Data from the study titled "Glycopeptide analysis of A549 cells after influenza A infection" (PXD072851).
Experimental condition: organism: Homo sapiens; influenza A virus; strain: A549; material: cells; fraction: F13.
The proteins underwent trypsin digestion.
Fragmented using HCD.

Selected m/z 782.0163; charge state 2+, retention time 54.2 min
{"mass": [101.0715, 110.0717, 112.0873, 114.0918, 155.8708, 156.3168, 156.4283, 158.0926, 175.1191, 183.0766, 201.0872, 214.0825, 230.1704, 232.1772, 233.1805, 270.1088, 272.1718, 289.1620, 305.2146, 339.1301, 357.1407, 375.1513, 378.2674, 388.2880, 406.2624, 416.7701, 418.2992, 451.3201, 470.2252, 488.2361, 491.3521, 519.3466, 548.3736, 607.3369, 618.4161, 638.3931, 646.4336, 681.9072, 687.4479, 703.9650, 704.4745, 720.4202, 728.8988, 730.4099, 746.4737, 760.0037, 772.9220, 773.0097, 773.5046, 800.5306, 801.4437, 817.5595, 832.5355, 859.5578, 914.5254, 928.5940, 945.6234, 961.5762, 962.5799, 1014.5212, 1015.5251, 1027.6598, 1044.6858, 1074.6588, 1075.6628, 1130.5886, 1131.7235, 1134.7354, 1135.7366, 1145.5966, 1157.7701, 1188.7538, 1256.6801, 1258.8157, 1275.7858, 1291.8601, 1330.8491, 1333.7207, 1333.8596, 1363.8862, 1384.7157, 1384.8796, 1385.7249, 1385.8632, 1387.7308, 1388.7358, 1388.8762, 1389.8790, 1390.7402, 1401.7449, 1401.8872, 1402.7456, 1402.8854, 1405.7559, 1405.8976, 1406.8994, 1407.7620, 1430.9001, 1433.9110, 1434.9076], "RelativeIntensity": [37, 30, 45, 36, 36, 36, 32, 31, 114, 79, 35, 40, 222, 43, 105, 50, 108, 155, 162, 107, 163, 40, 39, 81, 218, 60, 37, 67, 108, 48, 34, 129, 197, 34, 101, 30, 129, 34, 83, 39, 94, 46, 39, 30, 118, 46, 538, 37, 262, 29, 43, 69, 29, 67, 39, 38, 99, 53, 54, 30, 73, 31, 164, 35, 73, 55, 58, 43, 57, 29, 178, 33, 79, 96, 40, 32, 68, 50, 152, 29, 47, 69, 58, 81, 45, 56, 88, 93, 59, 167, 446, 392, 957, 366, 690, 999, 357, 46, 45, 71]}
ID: (+304.21)-TIVQLK(+304.21)PR
Match confidence: 0.99
Runners-up: none in contention
Modified residues: a TMTpro tag on the N-terminus and a TMTpro tag on K6
Molecular formula: C59[13C]14H129N15[15N]4O17
Calculated mass: 1562.0165 Da
Precursor mass error: +1.0 ppm
From protein: Microtubule-actin cross-linking factor 1, isoforms 1/2/3/4/5 (MACF1, Q9UPN3)
Taxon: Homo sapiens
Precursor neutral mass: 1562.018 Da
Residues whose order the peaks leave open: none
Fragment matches:
101.0715 → imm Q
112.0873 → imm R-NH3
158.0926 → y1-NH3
175.1191 → y1
272.1718 → y2
305.2146 → whole tag
378.2674 → a1
406.2624 → b1
491.3521 → a2
519.3466 → b2
618.4161 → b3
646.4336 → b6 2+
687.4479 → y3-NH3
704.4745 → y3
746.4737 → b4
773.0097 → prec-H2O 2+
773.5046 → prec-NH3 2+
800.5306 → y4-NH3
817.5595 → y4
859.5578 → b5
928.5940 → y5-NH3
945.6234 → y5
1027.6598 → y6-NH3
1044.6858 → y6
1157.7701 → y7
1291.8601 → b6